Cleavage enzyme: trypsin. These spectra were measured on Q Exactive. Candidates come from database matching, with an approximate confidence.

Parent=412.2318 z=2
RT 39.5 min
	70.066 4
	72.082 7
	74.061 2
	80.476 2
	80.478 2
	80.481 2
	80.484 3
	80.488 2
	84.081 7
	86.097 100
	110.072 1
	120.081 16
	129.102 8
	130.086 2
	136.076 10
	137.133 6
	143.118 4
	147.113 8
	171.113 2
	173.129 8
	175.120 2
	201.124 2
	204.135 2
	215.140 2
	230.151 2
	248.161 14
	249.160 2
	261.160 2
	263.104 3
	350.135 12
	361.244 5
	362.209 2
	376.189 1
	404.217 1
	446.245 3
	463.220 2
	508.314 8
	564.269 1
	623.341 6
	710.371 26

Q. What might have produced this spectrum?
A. ISDFLTK
Estimated confidence: 99%
Lower-ranked matches: nothing close

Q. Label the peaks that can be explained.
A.
ion	m/z
immonium T	74.061
immonium K-NH3	84.081
immonium L/I	86.097
immonium F	120.081
y(1)-H2O	129.102
y(1)-NH3	130.086
y(1)	147.113
a(2)	173.129
b(2)	201.124
int(LT)	215.140
y(2)-H2O	230.151
y(2)	248.161
int(FL)	261.160
int(DF)	263.104
int(SDF)	350.135
y(3)	361.244
int(FLT)	362.209
int(DFL)	376.189
b(4)	463.220
y(4)	508.314
y(5)	623.341
y(6)	710.371

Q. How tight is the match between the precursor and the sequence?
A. The m/z should be 412.2316 in theory, so the error is +0.4 ppm.

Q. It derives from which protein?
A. Uncharacterized protein (TPHV1_40076, A0A0B7GVQ5, Treponema phagedenis), residues 44 to 50 (other genes whose proteins hold it: 1).

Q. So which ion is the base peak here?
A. The signal at m/z 86.097 corresponds to immonium L/I, namely the immonium ion of leucine or isoleucine.

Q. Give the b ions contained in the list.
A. b2 and b4.